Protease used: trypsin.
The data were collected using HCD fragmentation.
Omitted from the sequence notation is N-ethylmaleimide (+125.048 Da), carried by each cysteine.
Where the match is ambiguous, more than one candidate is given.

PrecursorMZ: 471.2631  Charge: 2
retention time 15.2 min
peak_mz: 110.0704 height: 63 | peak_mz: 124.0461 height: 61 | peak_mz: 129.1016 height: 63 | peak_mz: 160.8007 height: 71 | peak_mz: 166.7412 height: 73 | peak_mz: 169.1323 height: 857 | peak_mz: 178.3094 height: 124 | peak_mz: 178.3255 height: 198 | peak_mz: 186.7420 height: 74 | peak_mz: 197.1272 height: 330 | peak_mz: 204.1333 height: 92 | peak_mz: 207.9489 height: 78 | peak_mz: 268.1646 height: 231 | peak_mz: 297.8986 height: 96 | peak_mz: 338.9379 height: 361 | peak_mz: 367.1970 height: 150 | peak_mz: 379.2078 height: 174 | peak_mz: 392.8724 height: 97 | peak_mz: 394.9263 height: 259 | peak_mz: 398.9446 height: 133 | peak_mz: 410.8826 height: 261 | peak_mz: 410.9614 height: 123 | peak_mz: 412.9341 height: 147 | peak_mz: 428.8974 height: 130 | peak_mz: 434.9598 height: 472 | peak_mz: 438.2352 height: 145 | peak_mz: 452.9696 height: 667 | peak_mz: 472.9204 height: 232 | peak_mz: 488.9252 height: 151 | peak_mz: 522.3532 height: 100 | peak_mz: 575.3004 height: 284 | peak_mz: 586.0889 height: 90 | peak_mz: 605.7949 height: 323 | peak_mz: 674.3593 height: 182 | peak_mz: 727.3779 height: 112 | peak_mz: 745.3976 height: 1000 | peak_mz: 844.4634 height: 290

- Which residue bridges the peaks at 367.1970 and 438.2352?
  The gap amounts to 71.0382; the matching residue is alanine (A) at residue mass 71.0371.

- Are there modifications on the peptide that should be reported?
  No modification to report.

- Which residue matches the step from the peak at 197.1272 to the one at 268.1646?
  Spacing 71.0374 -> alanine (A), residue mass 71.0371.

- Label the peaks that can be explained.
  204.1333: y2
367.1970: y3
438.2352: y4
674.3593: y6
745.3976: y7
844.4634: y8
197.1272: b2
268.1646: b3
129.1016: y1-H2O
169.1323: a2
379.2078: int. AVHA
110.0704: immonium H

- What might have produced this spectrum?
    PVAVHAYGK | 99%

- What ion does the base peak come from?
  m/z 745.3976 is due to y7, that is, the last 7 residues (AVHAYGK), charge 1+.